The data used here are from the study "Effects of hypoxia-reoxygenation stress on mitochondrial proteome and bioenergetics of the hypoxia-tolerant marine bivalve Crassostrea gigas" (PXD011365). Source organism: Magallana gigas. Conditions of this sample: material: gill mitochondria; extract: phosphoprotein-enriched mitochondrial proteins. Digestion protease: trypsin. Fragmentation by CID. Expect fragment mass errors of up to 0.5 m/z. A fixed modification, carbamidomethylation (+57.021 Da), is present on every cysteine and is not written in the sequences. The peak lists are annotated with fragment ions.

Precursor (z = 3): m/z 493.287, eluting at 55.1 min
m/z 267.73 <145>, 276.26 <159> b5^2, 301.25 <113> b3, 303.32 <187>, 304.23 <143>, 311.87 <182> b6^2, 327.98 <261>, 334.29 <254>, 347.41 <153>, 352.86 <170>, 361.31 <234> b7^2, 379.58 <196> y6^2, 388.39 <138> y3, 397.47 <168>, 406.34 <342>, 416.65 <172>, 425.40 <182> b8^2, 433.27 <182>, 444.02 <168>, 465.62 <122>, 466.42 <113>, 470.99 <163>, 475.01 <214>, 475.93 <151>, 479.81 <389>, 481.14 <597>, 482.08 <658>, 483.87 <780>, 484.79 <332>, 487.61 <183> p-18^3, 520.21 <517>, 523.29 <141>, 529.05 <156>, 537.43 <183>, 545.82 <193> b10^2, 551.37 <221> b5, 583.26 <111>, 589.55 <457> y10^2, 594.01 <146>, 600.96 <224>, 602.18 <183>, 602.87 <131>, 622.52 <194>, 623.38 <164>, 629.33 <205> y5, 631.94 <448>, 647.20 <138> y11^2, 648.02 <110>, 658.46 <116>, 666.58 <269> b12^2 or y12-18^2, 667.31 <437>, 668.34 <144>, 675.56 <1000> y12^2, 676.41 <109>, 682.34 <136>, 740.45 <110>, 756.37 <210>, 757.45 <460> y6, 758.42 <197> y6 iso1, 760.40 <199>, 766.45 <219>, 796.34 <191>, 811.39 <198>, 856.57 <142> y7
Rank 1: KGDLHAVQQILQK
Confidence: 99%
Modified residues: none; Formula: C65H112N20O19; Calculated mass: 1476.8413 Da; Matched intensity: 30%; Cleavages seen: 8 of 12; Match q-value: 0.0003; Protein's organism: Magallana gigas; Order not fixed by the main ion series: L4-H5, Q9-I10, L11-K13